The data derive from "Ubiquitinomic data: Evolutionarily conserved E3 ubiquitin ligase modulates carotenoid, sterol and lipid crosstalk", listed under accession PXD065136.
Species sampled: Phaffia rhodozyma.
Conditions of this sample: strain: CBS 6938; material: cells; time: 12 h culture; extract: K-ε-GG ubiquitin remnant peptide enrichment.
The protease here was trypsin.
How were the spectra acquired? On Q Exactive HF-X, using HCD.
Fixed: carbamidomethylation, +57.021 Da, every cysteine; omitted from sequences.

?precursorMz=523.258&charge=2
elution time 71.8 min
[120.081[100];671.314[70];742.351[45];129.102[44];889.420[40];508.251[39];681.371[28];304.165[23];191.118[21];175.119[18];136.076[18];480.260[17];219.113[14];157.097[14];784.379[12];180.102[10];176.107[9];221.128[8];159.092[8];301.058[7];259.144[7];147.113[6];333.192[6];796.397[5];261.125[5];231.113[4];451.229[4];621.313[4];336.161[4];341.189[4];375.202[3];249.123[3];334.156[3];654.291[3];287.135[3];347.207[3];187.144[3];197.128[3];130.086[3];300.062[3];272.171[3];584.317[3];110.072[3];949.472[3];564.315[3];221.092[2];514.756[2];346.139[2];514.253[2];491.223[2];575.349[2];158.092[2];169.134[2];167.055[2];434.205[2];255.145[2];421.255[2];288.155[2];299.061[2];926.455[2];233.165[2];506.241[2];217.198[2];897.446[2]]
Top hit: GVFAYGFER
Probability correct: 99%
Calculated mass: 1044.5029 Da
Intensity explained: 71%
Source protein: ATP-dependent RNA helicase eIF4A (A0A0F7SUW9)
Order not shown by the fragments: G1-V2
Ions assigned:
[120.081[100] = imm(F);671.314[70] = y5;742.351[45] = b7;129.102[44] = a2;889.420[40] = y7;508.251[39] = y4;681.371[28] = ?;304.165[23] = b3;191.118[21] = int FA-CO;175.119[18] = y1;136.076[18] = imm(Y);480.260[17] = ?;219.113[14] = int FA;157.097[14] = b2;784.379[12] = ?;180.102[10] = ?;176.107[9] = ?;221.128[8] = ?;159.092[8] = ?;301.058[7] = ?;259.144[7] = ?;147.113[6] = ?;333.192[6] = ?;796.397[5] = ?;261.125[5] = ?;231.113[4] = ?;451.229[4] = y3;621.313[4] = ?;336.161[4] = y5²⁺;341.189[4] = ?;375.202[3] = b4;249.123[3] = ?;334.156[3] = ?;654.291[3] = y5-NH3;287.135[3] = y2-NH3;347.207[3] = a4;187.144[3] = ?;197.128[3] = ?;130.086[3] = ?;300.062[3] = ?;272.171[3] = ?;584.317[3] = ?;110.072[3] = ?;949.472[3] = ?;564.315[3] = ?;221.092[2] = int YG;514.756[2] = p-H2O²⁺ isotope;346.139[2] = ?;514.253[2] = p-H2O²⁺;491.223[2] = y4-NH3;575.349[2] = ?;158.092[2] = y1-NH3;169.134[2] = ?;167.055[2] = ?;434.205[2] = y3-NH3;255.145[2] = ?;421.255[2] = ?;288.155[2] = ?;299.061[2] = ?;926.455[2] = ?;233.165[2] = ?;506.241[2] = ?;217.198[2] = ?;897.446[2] = ?]